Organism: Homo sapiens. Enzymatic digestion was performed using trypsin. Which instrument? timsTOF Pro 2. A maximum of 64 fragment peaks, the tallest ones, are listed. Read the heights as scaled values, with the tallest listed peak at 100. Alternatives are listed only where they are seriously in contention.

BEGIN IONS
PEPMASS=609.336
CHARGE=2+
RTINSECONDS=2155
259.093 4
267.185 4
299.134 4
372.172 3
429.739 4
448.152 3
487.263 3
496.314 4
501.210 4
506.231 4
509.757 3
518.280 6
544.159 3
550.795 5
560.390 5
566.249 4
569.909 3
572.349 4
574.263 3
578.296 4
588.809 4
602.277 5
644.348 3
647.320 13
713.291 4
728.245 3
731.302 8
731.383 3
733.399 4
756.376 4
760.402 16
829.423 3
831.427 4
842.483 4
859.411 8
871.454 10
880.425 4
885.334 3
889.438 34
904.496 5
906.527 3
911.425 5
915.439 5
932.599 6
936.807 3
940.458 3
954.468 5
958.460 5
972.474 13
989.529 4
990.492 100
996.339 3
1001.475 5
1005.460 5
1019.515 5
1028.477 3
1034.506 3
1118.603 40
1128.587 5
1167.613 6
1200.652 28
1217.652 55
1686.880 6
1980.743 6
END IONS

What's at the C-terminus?
K = lysine.

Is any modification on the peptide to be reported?
Modifications to report: none.

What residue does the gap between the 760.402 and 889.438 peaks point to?
The separation is 129.036, consistent with glutamate (E) at residue mass 129.043.

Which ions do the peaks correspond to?
518.280 y4, 647.320 y5, 760.402 y6, 889.438 y7, 990.492 y8, 1118.603 y9, 829.423 b7, 958.460 b8, 972.474 y8-H2O, 550.795 y9-H2O 2+, 940.458 b8-H2O, 1217.652 precursor, 372.172 int EIE

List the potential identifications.
VKTEIEEELK - high

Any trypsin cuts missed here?
Missed cleavages: 1; C-terminal to K2.

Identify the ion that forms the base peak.
The peak at m/z 990.492 belongs to y8, i.e. the last 8 residues (TEIEEELK), charge 1+.

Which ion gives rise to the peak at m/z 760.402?
Peak m/z 760.402 -> y6: the last 6 residues (IEEELK), charge 1+.

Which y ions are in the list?
y4, y5, y6, y7, y8 and y9.